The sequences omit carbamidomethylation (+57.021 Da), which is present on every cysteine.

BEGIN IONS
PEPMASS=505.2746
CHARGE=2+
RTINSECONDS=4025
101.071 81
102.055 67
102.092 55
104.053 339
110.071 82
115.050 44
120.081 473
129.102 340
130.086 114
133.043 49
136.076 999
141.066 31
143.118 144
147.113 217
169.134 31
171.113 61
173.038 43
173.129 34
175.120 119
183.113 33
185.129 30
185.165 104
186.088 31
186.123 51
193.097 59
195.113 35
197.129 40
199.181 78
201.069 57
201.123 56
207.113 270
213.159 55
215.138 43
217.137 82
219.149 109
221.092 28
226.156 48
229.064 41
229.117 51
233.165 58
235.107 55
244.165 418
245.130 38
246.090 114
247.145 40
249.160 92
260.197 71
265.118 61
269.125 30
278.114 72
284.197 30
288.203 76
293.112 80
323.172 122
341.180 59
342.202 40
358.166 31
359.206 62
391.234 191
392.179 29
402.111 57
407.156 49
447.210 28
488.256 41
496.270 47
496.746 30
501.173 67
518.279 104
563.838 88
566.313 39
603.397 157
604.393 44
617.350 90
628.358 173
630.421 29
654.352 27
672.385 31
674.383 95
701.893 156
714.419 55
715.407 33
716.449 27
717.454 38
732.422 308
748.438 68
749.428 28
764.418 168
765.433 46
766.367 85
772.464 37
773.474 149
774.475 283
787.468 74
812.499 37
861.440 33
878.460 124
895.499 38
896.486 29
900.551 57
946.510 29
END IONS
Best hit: GGYEVIFPK
Confidence in the match: 90%
Mods: none
Chemical formula: C49H72N10O13
Calculated mass: 1008.5280 Da
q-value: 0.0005
Annotation:
147.11  y1 +K
244.17  y2 +P
391.23  y3 +F
603.40  y5 +VI
732.42  y6 +E
895.50  y7 +Y
115.05  b2 +GG
278.11  b3 +Y
407.16  b4 +E
766.37  b7 +VIF
129.10  y1-H2O
130.09  y1-NH3
226.16  y2-H2O
714.42  y6-H2O
715.41  y6-NH3
878.46  y7-NH3
496.27  prec-H2O++
342.20  int(EVI)
392.18  int(YEV)
102.06  imm E
120.08  imm F
136.08  imm Y

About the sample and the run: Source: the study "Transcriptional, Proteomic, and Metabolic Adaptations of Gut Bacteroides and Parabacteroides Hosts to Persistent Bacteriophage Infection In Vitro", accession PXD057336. For digestion, trypsin was used. Tandem mass spectra were obtained on Orbitrap Exploris 480 by means of HCD fragmentation.